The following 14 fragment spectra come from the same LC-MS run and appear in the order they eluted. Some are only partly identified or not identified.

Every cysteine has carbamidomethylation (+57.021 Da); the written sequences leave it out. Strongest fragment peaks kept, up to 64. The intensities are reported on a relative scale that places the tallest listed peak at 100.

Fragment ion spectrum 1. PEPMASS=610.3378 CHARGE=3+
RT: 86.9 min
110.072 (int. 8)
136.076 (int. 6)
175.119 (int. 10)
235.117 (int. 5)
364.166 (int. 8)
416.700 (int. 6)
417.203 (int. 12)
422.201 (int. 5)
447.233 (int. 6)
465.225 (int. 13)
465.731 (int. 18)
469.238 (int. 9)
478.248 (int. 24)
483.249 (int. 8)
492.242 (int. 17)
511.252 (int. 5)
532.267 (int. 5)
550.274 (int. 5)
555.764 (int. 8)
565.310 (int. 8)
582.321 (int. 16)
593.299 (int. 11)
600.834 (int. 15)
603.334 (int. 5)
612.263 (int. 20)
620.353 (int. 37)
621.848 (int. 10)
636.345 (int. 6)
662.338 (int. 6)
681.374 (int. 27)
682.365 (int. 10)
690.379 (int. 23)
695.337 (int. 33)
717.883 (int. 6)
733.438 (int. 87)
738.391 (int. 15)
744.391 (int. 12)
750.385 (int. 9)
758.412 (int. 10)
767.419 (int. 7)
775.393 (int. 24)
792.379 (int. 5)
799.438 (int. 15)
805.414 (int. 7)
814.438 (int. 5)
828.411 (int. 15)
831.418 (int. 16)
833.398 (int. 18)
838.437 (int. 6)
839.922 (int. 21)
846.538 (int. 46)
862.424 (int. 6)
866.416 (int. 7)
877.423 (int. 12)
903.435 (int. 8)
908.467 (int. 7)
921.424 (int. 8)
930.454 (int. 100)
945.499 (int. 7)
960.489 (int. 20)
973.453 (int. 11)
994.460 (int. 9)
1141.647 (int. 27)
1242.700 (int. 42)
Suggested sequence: LAQHHTGTHLLNFALR
Confidence: 99%
Modified residues: none | Monoisotopic mass: 1827.9856 Da | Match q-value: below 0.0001 | Precursor neutral mass: 1827.992 Da
Identified fragments:
110.072 imm H
175.119 y1
492.242 b9++
603.334 y5-NH3
620.353 y5
621.848 y11++
662.338 b12++
681.374 y12-H2O++
690.379 y12++
733.438 y6
750.385 y13-NH3++
814.438 y14-NH3++
828.411 b8-H2O
1141.647 y10
1242.700 y11

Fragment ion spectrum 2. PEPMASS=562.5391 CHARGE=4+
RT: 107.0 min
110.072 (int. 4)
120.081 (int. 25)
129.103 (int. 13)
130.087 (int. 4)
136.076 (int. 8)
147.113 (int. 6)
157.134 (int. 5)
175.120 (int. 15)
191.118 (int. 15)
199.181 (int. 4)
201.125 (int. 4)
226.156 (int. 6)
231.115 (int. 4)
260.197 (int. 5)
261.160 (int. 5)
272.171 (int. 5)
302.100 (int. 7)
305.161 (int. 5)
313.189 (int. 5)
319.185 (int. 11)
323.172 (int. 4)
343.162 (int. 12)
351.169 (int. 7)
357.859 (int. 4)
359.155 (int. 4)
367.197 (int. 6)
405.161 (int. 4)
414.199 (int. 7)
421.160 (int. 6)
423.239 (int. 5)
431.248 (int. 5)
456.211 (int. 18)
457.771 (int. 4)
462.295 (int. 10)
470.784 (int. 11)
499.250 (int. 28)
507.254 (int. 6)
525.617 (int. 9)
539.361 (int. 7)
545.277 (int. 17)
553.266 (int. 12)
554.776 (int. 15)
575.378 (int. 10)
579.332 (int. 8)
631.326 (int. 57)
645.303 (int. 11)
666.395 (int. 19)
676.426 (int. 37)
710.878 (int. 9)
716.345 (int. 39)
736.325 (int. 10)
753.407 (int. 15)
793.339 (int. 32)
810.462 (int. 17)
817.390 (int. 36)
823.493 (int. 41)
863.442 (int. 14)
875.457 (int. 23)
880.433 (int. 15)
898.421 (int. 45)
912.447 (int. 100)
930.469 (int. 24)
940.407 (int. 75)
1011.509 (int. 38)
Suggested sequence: AFPKDDPSKPPHLTAFMGYK
Confidence: 90%
Modified residues: none | Monoisotopic mass: 2246.1194 Da | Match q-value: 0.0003 | Taxon: Toxoplasma gondii | Precursor neutral mass: 2246.127 Da
Identified fragments:
110.072 imm H
120.081 imm F
129.103 y1-H2O
130.087 y1-NH3
136.076 imm Y
147.113 y1
191.118 a2
313.189 internal PSK
359.155 internal KDD
367.197 y3
456.211 internal PKDD
553.266 internal PKDDP
631.326 y11++
645.303 y5
716.345 y6
817.390 y7
875.457 b16++
912.447 y8-H2O
930.469 y8

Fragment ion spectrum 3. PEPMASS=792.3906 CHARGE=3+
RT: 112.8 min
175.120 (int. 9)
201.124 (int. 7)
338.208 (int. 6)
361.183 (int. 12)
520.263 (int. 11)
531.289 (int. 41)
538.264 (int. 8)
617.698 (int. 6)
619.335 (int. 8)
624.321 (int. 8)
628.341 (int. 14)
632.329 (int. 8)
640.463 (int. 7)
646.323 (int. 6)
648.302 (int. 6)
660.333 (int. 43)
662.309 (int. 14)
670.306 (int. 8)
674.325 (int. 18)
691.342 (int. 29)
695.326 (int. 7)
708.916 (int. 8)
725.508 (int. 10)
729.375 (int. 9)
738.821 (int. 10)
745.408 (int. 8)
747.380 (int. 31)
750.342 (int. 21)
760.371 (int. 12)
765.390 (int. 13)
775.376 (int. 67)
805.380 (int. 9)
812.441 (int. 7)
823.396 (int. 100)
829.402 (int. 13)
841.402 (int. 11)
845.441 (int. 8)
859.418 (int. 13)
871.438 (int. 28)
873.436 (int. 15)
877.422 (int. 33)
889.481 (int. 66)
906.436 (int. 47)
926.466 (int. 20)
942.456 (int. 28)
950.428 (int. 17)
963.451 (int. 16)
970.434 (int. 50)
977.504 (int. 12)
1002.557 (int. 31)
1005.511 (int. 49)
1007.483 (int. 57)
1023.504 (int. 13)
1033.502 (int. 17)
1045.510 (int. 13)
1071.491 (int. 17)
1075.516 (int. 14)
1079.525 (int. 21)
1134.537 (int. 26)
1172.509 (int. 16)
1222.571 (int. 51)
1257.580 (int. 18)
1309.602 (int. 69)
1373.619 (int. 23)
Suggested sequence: KDLYGNVVLSGGTTM[Oxidation]YEGIGER
Confidence: 99%
Modified residues: oxidation on M15 | Monoisotopic mass: 2374.1475 Da | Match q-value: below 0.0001 | Taxon: Toxoplasma gondii | Precursor neutral mass: 2374.150 Da
Identified fragments:
175.120 y1
361.183 y3
531.289 y5
660.333 y6
691.342 b6
805.380 y7-H2O
823.396 y7
889.481 b8
906.436 y8-CH4SO
942.456 b18-H2O++
970.434 y8
1002.557 b9
1007.483 y9-CH4SO
1071.491 y9
1222.571 y12-CH4SO
1309.602 y13-CH4SO
1373.619 y13

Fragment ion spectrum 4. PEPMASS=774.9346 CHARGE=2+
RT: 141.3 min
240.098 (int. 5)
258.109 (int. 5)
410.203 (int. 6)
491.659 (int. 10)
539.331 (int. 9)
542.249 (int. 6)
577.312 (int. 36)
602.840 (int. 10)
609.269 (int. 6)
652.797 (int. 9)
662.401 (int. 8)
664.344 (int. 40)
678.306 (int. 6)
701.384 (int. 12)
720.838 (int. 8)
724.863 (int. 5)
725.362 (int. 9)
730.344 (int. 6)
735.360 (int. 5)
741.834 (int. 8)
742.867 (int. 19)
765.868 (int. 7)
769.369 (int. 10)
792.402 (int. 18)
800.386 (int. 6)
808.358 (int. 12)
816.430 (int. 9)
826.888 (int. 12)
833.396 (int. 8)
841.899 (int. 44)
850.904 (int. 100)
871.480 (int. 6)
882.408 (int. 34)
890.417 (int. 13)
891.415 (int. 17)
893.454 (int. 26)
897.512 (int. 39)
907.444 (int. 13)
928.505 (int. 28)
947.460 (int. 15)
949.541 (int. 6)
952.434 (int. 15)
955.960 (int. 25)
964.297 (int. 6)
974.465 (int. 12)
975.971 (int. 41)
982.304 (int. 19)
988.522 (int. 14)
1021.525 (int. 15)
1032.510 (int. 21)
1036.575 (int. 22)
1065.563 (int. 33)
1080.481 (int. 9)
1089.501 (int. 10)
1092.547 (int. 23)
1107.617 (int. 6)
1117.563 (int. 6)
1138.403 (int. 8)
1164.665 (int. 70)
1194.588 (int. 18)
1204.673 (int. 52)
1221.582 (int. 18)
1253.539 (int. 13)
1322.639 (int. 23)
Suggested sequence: SPSLPAVPVEGLPGTK
Confidence: 60%
Other possibilities: none of these (40%)
Precursor neutral mass: 1547.855 Da
Identified fragments:
701.384 y7
897.512 y9
1164.665 y12

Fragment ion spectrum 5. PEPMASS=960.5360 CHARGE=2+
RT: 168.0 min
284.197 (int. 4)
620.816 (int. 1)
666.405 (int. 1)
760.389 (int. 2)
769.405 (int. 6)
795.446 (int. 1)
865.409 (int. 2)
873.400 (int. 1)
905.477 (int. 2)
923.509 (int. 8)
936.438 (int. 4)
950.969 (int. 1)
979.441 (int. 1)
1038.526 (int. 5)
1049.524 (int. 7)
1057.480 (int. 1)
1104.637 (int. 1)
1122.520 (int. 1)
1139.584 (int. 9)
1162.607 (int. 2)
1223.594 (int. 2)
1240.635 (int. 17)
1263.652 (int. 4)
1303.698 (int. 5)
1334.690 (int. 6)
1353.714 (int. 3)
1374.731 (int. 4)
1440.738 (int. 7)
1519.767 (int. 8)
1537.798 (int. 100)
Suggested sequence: GLIVPSITTDQELQHLR
Confidence: 99%
Modified residues: none | Monoisotopic mass: 1919.0476 Da | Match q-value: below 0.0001 | Taxon: Toxoplasma gondii | Precursor neutral mass: 1919.057 Da
Identified fragments:
284.197 b3
620.816 y10++
666.405 y5
760.389 y13-H2O++
769.405 y13++
795.446 y6
923.509 y7
1038.526 y8
1139.584 y9
1223.594 y10-NH3
1240.635 y10
1353.714 y11
1440.738 y12
1519.767 y13-H2O
1537.798 y13

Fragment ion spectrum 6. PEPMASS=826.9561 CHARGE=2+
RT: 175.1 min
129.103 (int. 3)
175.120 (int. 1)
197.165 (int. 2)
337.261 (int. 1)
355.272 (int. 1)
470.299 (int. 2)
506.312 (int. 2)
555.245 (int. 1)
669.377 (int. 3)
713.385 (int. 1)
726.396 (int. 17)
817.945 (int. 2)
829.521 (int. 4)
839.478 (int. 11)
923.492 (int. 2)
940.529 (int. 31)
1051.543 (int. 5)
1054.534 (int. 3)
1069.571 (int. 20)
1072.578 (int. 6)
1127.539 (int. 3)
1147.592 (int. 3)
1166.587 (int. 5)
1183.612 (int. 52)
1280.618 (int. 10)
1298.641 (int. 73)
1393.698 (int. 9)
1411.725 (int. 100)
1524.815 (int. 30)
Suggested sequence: KIIDNETLGYFLAR
Confidence: 99%
Modified residues: none | Monoisotopic mass: 1651.8934 Da | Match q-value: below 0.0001 | Taxon: Toxoplasma gondii | Precursor neutral mass: 1651.898 Da
Identified fragments:
175.120 y1
337.261 b3-H2O
355.272 b3
470.299 b4
506.312 y4
669.377 y5
713.385 b6
726.396 y6
817.945 precursor-H2O++
839.478 y7
940.529 y8
1069.571 y9
1166.587 y10-NH3
1183.612 y10
1298.641 y11
1411.725 y12
1524.815 y13

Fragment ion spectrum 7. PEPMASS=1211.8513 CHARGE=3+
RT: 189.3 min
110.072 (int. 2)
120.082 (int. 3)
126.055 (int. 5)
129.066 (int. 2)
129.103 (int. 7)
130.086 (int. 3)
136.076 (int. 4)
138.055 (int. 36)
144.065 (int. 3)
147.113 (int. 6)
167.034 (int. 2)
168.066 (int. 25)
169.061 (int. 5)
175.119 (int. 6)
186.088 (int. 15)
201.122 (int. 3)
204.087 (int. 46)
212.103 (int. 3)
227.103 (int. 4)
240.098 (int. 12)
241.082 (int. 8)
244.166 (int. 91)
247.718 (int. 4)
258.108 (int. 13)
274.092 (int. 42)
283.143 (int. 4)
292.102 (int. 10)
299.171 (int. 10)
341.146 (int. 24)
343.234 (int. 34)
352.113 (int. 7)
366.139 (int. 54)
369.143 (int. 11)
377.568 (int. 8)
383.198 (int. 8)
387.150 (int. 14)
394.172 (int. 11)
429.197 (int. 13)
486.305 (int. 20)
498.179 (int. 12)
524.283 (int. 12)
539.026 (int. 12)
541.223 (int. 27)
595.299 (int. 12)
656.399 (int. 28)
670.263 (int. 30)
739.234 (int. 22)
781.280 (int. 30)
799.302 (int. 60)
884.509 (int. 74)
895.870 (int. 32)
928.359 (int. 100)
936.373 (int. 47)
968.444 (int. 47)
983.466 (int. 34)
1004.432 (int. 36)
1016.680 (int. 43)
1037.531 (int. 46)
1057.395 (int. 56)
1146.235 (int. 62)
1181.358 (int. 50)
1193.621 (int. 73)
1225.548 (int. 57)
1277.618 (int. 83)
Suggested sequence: GQLPGADAEEEEEEEQEEQDNDDYDIEALVPK
Confidence: 90%
Modified residues: none | Monoisotopic mass: 3632.5286 Da | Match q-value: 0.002 | Taxon: Toxoplasma gondii | Precursor neutral mass: 3632.532 Da
Identified fragments:
129.103 y1-H2O
130.086 y1-NH3
136.076 imm Y
147.113 y1
169.061 b2-NH3
186.088 b2
244.166 y2
258.108 internal ADA
299.171 b3
341.146 internal PGAD
343.234 y3
369.143 internal EEQ-H2O
387.150 internal EEQ
429.197 internal DIEA
524.283 b6
541.223 internal PGADAE
656.399 y6
884.509 y8
1277.618 y11

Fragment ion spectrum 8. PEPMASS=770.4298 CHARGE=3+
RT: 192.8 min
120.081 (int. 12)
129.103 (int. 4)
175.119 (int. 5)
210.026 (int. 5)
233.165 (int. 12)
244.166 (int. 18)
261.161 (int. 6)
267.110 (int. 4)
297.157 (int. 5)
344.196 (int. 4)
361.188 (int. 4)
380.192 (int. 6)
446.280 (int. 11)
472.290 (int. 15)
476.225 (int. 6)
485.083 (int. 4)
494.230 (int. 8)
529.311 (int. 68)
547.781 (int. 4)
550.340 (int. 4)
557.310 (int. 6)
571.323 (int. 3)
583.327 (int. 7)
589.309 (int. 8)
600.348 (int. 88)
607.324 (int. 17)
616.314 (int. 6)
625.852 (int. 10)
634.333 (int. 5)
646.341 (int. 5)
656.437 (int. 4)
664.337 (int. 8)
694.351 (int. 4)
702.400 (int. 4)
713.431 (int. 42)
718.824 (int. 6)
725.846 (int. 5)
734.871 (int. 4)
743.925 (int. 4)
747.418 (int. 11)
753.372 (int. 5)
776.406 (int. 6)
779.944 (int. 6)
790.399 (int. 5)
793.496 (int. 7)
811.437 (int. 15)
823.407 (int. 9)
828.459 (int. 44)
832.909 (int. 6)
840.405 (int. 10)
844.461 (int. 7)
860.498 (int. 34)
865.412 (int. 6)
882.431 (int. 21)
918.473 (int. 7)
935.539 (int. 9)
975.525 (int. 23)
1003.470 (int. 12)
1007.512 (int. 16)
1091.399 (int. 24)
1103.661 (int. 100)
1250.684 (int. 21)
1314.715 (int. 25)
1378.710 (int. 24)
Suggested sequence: FLGGVTIASGGVM[Oxidation]PNVHSVLLPK
Confidence: 90%
Modified residues: oxidation on M13 | Monoisotopic mass: 2308.2613 Da | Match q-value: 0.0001 | Precursor neutral mass: 2308.268 Da
Identified fragments:
120.081 imm F
129.103 y1-H2O
233.165 a2
244.166 y2
261.161 b2
557.310 b6-H2O
625.852 y11++
634.333 internal PNVHSV
656.437 y6
793.496 y7
811.437 y16++
828.459 b9-H2O
1103.661 y10

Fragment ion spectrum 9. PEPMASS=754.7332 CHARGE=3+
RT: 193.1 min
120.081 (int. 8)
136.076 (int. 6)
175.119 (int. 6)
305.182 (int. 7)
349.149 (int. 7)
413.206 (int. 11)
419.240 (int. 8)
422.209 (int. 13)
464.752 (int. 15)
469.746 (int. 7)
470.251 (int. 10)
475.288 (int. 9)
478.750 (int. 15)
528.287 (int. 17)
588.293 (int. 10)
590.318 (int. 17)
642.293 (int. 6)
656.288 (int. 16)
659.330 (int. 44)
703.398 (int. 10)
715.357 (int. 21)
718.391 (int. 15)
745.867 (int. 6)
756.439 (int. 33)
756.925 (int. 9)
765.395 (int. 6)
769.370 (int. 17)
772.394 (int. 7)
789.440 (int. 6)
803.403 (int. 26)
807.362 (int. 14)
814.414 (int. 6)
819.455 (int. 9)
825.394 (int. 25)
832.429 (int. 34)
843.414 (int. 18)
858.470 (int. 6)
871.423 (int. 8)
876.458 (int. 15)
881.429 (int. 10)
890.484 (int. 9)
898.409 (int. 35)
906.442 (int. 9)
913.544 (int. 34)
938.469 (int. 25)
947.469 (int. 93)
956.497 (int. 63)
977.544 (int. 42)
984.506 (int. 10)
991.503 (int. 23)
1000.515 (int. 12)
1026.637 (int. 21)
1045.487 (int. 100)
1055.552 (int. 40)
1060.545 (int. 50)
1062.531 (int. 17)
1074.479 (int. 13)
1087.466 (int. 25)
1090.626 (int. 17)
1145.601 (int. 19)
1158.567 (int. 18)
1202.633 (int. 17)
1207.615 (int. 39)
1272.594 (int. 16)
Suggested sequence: LAHEHAPSIVFIDEIDAVGTK
Confidence: 99%
Modified residues: none | Monoisotopic mass: 2261.1692 Da | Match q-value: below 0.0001 | Taxon: Toxoplasma gondii | Precursor neutral mass: 2261.178 Da
Identified fragments:
120.081 imm F
305.182 y3
413.206 b8-H2O++
422.209 b8++
469.746 b9-H2O++
475.288 y5
478.750 b9++
528.287 b10++
588.293 b5
590.318 y6
659.330 b6
703.398 y7
825.394 b8-H2O
832.429 y8
843.414 b8
938.469 b9-H2O
947.469 y9
956.497 b9
1055.552 b10
1060.545 y10
1202.633 b11
1207.615 y11
Another precursor seems to contribute: ISYHGSCPQGLADSAWIPFR (3+, m/z 754.70): y1 175.119, y3 419.240, y6 789.440, y8 991.503, y9 1062.531, b10 1087.466

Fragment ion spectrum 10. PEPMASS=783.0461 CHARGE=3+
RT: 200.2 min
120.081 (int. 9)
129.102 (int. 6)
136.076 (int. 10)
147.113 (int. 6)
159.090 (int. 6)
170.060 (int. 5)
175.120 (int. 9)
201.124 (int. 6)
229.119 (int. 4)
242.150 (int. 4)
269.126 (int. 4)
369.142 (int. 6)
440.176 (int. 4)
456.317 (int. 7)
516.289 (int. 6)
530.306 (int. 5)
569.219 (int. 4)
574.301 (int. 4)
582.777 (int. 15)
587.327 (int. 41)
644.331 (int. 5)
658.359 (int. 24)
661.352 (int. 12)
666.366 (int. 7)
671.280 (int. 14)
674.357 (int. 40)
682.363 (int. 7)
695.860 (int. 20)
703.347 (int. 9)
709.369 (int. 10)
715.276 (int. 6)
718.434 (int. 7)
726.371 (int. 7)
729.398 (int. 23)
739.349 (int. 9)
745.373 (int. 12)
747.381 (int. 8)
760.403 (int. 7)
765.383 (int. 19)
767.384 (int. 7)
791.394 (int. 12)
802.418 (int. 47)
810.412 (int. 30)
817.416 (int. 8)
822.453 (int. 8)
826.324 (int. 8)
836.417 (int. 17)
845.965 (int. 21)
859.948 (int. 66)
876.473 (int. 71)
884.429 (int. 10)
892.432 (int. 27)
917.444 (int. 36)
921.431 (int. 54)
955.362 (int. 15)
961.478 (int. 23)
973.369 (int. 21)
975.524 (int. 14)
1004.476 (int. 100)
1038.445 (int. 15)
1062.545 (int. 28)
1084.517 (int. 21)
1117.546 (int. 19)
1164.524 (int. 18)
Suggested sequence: QQEAEEEEIQASVFAAAAAAQR
Confidence: 90%
Modified residues: none | Monoisotopic mass: 2346.1088 Da | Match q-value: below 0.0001 | Taxon: Toxoplasma gondii | Precursor neutral mass: 2346.116 Da
Identified fragments:
120.081 imm F
175.120 y1
369.142 b3-NH3
440.176 b4-NH3
516.289 y5
569.219 b5-NH3
587.327 y6
658.359 y7
715.276 b6
729.398 y8
826.324 b7-H2O
876.473 y9
955.362 b8-H2O
973.369 b8
975.524 y10

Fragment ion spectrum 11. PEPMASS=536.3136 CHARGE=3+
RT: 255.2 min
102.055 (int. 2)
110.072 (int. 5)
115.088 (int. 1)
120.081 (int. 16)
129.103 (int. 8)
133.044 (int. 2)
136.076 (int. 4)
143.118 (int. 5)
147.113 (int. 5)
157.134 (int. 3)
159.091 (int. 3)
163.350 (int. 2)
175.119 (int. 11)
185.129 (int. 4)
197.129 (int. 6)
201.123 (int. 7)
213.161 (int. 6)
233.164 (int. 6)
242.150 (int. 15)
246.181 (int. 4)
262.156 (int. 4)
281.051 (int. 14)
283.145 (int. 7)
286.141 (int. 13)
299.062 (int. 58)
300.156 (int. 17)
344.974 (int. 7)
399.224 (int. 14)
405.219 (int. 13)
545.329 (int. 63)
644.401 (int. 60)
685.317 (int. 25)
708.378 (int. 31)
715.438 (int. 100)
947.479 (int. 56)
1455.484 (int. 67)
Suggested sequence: LQYFVGAIAVGELVK
Confidence: 99%
Modified residues: none | Monoisotopic mass: 1605.9130 Da | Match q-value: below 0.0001 | Taxon: Toxoplasma gondii | Precursor neutral mass: 1605.919 Da
Identified fragments:
102.055 imm E
120.081 imm F
129.103 y1-H2O
136.076 imm Y
147.113 y1
157.134 internal AI-CO
185.129 internal AI
213.161 internal LV
242.150 b2
246.181 y2
286.141 internal VGE
300.156 internal GEL
399.224 internal VGEL
405.219 b3
545.329 y5
644.401 y6
708.378 b6
715.438 y7

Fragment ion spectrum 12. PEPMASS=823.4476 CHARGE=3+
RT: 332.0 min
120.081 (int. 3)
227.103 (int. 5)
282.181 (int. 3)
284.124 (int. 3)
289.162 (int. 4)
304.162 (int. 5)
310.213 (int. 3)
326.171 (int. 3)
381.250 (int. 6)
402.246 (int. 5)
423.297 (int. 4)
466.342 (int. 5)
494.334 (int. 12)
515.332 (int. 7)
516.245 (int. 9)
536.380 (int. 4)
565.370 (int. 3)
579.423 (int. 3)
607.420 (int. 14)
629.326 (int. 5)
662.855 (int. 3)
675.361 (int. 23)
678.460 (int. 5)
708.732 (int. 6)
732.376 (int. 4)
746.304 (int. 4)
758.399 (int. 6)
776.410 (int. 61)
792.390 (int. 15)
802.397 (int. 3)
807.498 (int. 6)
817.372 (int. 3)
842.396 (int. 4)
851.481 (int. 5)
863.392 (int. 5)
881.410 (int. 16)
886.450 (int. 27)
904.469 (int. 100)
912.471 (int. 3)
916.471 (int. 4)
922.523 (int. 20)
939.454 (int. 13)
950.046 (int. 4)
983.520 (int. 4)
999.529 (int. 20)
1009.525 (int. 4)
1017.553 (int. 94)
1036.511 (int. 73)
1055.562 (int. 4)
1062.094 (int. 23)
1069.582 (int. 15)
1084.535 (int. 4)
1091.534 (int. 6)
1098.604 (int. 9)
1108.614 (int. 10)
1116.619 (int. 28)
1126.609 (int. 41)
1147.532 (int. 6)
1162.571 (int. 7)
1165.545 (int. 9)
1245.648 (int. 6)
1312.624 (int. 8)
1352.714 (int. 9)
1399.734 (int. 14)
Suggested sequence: APLVLIAEDFGPEVLQTCIINR
Confidence: 99%
Modified residues: only the fixed ones | Monoisotopic mass: 2467.3145 Da | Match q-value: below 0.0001 | Taxon: Toxoplasma gondii | Precursor neutral mass: 2467.321 Da
Identified fragments:
120.081 imm F
227.103 internal PE
282.181 b3
284.124 internal GPE
289.162 y2
310.213 internal PLV
326.171 internal PEV
381.250 b4
402.246 y3
423.297 internal PLVL
466.342 a5
494.334 b5
515.332 y4
536.380 internal PLVLI
579.423 a6
607.420 b6
662.855 y11-H2O++
675.361 y5
678.460 b7
758.399 y6-H2O
776.410 y6
807.498 b8
886.450 y7-H2O
904.469 y7
922.523 b9
1017.553 y8
1069.582 b10
1098.604 y9-H2O
1108.614 b11-H2O
1116.619 y9
1126.609 b11
1352.714 b13
1399.734 y12

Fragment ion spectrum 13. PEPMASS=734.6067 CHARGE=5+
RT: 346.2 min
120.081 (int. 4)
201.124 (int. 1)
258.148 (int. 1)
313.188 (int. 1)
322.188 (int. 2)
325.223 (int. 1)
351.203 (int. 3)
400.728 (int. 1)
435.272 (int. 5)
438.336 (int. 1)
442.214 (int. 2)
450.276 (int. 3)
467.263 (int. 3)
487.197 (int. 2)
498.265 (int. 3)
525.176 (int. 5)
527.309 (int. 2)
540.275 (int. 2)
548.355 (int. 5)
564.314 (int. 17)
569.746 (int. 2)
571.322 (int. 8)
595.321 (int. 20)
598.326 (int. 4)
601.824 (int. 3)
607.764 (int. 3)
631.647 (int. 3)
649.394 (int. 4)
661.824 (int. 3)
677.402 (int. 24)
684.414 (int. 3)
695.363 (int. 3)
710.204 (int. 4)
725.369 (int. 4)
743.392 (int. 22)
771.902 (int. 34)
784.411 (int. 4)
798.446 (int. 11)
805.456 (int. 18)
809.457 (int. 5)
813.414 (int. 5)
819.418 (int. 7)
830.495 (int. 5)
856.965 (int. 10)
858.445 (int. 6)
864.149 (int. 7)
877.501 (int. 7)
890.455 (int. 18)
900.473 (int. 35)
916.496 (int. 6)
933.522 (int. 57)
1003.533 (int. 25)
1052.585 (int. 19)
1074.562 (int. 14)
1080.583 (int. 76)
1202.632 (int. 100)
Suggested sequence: LAHLIQEAGFPPGVVNILSGLGPSVGAALASHPHVDK
Confidence: 90%
Modified residues: none | Monoisotopic mass: 3667.9838 Da | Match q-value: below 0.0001 | Precursor neutral mass: 3667.997 Da
Identified fragments:
120.081 imm F
201.124 internal LS
313.188 internal VVN
322.188 b3
351.203 internal PPGV
435.272 b4
467.263 b9++
498.265 y4
548.355 b5
564.314 internal PPGVVN
595.321 y5
601.824 y12++
743.392 y15++
771.902 y16++
805.456 b7
819.418 y7
856.965 y18++
890.455 y8
900.473 y19++
916.496 b9-NH3
933.522 b9
1003.533 y9
1052.585 a10
1074.562 y10
1080.583 b10
1202.632 y12

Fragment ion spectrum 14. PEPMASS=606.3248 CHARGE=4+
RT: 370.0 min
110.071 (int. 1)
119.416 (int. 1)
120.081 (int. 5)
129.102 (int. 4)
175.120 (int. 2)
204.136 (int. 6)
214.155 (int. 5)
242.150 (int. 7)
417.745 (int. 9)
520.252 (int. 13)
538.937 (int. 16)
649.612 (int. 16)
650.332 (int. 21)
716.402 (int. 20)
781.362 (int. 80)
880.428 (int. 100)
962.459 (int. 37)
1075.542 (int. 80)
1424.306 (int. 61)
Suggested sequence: AHPDVFNVLLQILDDGRVTDGK
Confidence: 90%
Modified residues: none | Monoisotopic mass: 2421.2652 Da | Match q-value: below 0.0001 | Precursor neutral mass: 2421.270 Da
Identified fragments:
110.071 imm H
120.081 imm F
129.102 y1-H2O
204.136 y2
214.155 internal LQ-CO
242.150 internal LQ
520.252 b5
650.332 y12-NH3++
781.362 b7
880.428 b8
962.459 y9
1075.542 y10

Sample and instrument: Species in the dataset: Homo sapiens and Toxoplasma gondii RH. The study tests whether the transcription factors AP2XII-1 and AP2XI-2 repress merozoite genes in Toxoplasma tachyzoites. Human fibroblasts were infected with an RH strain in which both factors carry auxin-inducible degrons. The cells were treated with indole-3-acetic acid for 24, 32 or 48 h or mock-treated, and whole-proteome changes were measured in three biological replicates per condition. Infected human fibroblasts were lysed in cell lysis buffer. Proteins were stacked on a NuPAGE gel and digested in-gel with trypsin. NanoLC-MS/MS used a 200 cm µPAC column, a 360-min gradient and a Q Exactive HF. Sample conditions: strain: RH AP2XII-1 mAID / AP2XI-2 mAID; material: infected human foreskin fibroblast cells; genotype: AP2XII-1 and AP2XI-2 conditional double knockdown (auxin-inducible degron); treatment: indole-3-acetic acid (AP2 depletion); time: 48 h; medium: DMEM with 10% fetal bovine serum. The digestion used trypsin. The instrument in this experiment was Q Exactive HF.